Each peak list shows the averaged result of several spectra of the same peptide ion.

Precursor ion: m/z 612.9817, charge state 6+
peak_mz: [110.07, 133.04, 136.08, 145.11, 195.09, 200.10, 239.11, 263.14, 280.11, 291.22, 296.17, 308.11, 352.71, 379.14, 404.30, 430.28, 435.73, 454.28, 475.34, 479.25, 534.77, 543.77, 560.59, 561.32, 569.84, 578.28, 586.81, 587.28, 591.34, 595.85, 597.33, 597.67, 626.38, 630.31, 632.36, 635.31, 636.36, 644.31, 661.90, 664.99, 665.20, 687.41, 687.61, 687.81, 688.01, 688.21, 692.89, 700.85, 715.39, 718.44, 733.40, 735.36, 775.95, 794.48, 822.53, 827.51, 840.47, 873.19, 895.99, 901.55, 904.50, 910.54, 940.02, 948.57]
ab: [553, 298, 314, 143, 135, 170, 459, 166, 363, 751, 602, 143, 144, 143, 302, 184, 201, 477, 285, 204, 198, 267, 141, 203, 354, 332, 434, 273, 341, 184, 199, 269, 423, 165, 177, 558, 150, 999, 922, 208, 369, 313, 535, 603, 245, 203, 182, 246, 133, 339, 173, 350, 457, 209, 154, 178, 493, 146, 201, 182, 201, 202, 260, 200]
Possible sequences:
1. (+144.10)-LTAMATHSESNLSC(+57.02)FAQEDIAIC(+57.02)RPHLAIK(+144.10) | near certain
Formula: C152[13C]6H258N44[15N]2O48S3
Calculated monoisotopic mass: 3671.8466 Da
Matched intensity: 61%
Cleavages seen: 22 of 29
Order not fixed by the main ion series: L1-A3, S13-F15, C23-R24, P25-L27
Assigned peaks: 291.22 = y1, 404.30 = y2, 475.34 = y3, 822.53 = y6, 569.84 = y8++, 626.38 = y9++, 661.90 = y10++, 718.44 = y11++, 775.95 = y12++, 840.47 = y13++, 904.50 = y14++, 940.02 = y15++, 430.28 = b3, 561.32 = b4, 632.36 = b5, 733.40 = b6, 435.73 = b7++, 479.25 = b8++, 543.77 = b9++, 587.28 = b10++, 644.31 = b11++, 700.85 = b12++, 895.99 = y14-NH3++, 715.39 = b6-H2O, 534.77 = b9-H2O++, 578.28 = b10-H2O++, 635.31 = b11-H2O++, 735.36 = b13-H2O++, 200.10 = internal AQ, 239.11 = internal TH, 280.11 = internal C(+57.02)F-CO, 308.11 = internal C(+57.02)F, 379.14 = internal C(+57.02)FA, 110.07 = Imm-H, 133.04 = Imm-C(cam), 145.11 = whole tag

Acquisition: Material from Plasmodium falciparum was analysed. Fragmentation method: HCD.